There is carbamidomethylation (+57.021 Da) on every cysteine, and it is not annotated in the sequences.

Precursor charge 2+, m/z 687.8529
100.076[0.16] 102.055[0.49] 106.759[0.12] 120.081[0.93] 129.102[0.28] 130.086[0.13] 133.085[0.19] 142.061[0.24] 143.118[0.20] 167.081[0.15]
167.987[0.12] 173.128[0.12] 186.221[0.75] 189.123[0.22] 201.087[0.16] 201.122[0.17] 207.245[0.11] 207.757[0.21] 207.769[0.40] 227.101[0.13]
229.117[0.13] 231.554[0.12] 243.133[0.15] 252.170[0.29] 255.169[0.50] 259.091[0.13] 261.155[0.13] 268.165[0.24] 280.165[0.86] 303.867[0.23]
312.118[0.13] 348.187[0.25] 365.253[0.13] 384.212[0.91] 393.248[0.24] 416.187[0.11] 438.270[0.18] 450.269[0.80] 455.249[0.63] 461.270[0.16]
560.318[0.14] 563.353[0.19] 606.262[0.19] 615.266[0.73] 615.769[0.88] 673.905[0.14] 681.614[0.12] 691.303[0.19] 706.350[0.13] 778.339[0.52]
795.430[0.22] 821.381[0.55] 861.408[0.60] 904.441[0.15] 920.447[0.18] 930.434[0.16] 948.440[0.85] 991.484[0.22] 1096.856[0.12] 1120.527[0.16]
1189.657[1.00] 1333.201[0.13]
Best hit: [Formyl]-LIEAVDNMLSNK - fairly high
Mods: formylation on the N-terminus | Precursor error: +3.8 ppm | Intensity explained: 25% | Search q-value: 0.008 | Protein's organism: Homo sapiens | Observed mass: 1373.691 Da | Order not shown by the fragments: L1-I2, N7-M8, N11-K12
Peak annotations: 261.155 -> y2, 348.187 -> y3, 461.270 -> y4, 706.350 -> y6, 821.381 -> y7, 920.447 -> y8, 991.484 -> y9, 1120.527 -> y10, 255.169 -> b2, 384.212 -> b3, 455.249 -> b4, 129.102 -> y1-H2O, 130.086 -> y1-NH3, 102.055 -> E immonium

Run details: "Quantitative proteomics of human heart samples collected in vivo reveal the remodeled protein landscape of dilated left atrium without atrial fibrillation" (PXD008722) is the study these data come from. Species sampled: Homo sapiens. Conditions of this sample: material: right atrium biopsy; clinical group: mitral valve regurgitation; fraction: 2. Enzyme used for proteolysis: trypsin. Mass spectrometer: Q Exactive. Fragmentation method: HCD.